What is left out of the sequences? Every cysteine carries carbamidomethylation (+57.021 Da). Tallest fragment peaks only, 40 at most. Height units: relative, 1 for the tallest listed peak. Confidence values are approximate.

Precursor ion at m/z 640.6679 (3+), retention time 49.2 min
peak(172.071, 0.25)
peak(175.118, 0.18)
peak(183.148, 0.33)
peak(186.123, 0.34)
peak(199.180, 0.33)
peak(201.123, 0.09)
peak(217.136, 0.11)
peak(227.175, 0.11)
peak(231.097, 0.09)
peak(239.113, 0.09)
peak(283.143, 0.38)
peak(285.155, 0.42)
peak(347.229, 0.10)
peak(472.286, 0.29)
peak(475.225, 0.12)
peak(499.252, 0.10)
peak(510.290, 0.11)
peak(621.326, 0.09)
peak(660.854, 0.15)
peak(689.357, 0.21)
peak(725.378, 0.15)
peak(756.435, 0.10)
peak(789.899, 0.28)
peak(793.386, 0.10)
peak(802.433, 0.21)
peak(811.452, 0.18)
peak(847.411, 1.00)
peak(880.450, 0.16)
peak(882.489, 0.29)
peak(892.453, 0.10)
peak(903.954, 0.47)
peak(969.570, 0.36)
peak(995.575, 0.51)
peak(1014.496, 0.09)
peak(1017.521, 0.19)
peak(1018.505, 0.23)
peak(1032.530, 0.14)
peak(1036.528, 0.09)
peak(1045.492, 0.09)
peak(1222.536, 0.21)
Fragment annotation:
mz,ion
175.118,y(1) +R
472.286,y(4) +VPT
660.854,y(11)^2
725.378,y(12)^2 +E
789.899,y(13)^2 +E
847.411,y(14)^2 +D
903.954,y(15)^2 +L
227.175,b(2) +IL
285.155,y(5)-H2O^2
199.180,a(2)
Sequence: ILDEEFRPLGYN[Deamidated]VPTR
Confidence: 95%
Mass error: +1.6 ppm
Cleavages seen: 7 of 15
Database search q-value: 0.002
Measured neutral mass: 1918.982 Da
Residues the ladder does not order: F6-N12, V13-T15

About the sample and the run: Experimental condition: organism: Dichocoenia stokesii; material: coral nubbin (tissue with skeleton). The digest was prepared with trypsin. MS/MS acquired on Orbitrap Fusion Lumos.